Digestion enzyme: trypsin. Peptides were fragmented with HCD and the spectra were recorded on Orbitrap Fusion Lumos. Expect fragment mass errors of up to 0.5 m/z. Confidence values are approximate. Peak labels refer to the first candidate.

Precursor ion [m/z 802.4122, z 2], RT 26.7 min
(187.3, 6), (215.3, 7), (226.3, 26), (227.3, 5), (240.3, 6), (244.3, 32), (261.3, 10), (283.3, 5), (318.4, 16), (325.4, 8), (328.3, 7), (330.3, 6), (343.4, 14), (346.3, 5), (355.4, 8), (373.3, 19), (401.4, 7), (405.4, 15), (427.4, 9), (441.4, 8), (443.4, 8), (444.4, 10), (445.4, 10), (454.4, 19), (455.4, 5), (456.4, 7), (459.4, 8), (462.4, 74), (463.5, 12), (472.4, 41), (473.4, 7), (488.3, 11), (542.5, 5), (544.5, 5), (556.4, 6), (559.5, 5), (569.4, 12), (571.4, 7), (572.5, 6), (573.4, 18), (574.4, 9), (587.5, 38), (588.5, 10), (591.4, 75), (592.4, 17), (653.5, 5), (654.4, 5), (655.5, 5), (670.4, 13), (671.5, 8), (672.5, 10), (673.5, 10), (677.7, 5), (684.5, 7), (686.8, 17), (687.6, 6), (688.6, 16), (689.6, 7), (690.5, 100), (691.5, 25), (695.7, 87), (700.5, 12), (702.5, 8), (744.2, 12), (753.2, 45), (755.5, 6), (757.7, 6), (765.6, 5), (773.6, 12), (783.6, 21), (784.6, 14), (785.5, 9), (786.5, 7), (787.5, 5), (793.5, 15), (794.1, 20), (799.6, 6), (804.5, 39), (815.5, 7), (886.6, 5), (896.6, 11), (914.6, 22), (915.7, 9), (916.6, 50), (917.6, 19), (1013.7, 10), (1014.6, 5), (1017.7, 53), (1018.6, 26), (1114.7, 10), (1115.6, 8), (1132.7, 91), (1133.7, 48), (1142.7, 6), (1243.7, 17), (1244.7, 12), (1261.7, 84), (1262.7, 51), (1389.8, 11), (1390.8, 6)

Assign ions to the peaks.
[(187.3, "a2"), (215.3, "b2"), (261.3, "y2"), (318.4, "y3"), (325.4, "b3-18"), (343.4, "b3"), (405.4, "y4"), (444.4, "a4 or y5-18"), (445.4, "y5-17"), (454.4, "b4-18"), (462.4, "y5"), (463.5, "y5 isotope"), (472.4, "b4"), (473.4, "b4 isotope"), (559.5, "a5"), (569.4, "b5-18"), (573.4, "y6-18"), (574.4, "y6-18 isotope"), (587.5, "b5"), (588.5, "b5 isotope"), (591.4, "y6"), (592.4, "y6 isotope"), (670.4, "b6-18"), (672.5, "y7-18 or b13(2+)"), (688.6, "b6"), (689.6, "b6 isotope"), (690.5, "y7"), (691.5, "y7 isotope"), (695.7, "y13(2+)"), (753.2, "y14(2+)"), (773.6, "a7"), (783.6, "b7-18"), (784.6, "b7-18 isotope"), (793.5, "precursor-18(2+)"), (886.6, "a8"), (896.6, "b8-18"), (914.6, "b8"), (915.7, "b8 isotope"), (916.6, "y9"), (917.6, "y9 isotope"), (1013.7, "b9"), (1014.6, "b9 isotope"), (1017.7, "y10"), (1018.6, "y10 isotope"), (1114.7, "y11-18"), (1132.7, "y11"), (1133.7, "y11 isotope"), (1142.7, "b10"), (1243.7, "y12-18"), (1261.7, "y12"), (1262.7, "y12 isotope"), (1389.8, "y13"), (1390.8, "y13 isotope")]

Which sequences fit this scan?
VDKEDTIIVEGSGNK
ID confidence: very high

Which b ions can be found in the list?
b2, b3, b4, b5, b6, b8, b9 and b10.

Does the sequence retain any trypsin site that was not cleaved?
1 missed, following K3.

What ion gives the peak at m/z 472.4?
The ion observed at m/z 472.4 is b4. It represents the first 4 residues (VDKE), charge 1+.